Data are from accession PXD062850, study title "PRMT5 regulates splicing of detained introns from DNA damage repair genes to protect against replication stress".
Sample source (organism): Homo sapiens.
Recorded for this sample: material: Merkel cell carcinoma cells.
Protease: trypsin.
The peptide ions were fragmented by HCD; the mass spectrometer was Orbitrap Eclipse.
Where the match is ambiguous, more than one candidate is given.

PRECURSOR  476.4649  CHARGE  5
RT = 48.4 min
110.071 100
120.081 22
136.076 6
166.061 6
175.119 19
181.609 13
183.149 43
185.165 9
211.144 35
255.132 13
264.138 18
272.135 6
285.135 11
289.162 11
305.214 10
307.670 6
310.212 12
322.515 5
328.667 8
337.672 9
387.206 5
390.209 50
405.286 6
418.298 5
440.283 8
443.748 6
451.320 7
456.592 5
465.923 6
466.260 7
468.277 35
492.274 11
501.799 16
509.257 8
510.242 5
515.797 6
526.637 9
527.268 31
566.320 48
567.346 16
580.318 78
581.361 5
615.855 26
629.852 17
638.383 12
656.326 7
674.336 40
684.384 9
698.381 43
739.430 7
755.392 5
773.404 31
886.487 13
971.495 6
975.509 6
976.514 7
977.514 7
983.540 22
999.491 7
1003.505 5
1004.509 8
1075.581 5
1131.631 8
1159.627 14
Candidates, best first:
  (+304.21)-YVATLGVEVHPLVFHTNR + a sodium ion in place of a proton (+21.982 Da) (site open) - 90%
Protein match: GTP-binding nuclear protein Ran (RAN, P62826)
Position in protein: 39-56
Taxon: Homo sapiens
Precursor neutral mass: 2377.288 Da
Interpreted peaks: 175.12 y(1) | 289.16 y(2) | 390.21 y(3) | 527.27 y(4) | 264.14 y(4) 2+ | 674.34 y(5) | 337.67 y(5) 2+ | 773.40 y(6) | 387.21 y(6) 2+ | 886.49 y(7) | 443.75 y(7) 2+ | 983.54 y(8) | 492.27 y(8) 2+ | 468.28 b(1) | 567.35 b(2) | 638.38 b(3) | 739.43 b(4) | 1159.63 b(8) | 698.38 b(10) 2+ | 272.14 y(2)-NH3 | 509.26 y(4)-H2O | 510.24 y(4)-NH3 | 255.13 y(4)-H2O 2+ | 656.33 y(5)-H2O | 328.67 y(5)-H2O 2+ | 755.39 y(6)-H2O | 440.28 a(1) | 1131.63 a(8) | 183.15 int PL-CO | 211.14 int PL | 285.14 int FH | 310.21 int PLV | 110.07 immonium H | 120.08 immonium F | 136.08 immonium Y | 305.21 tag ion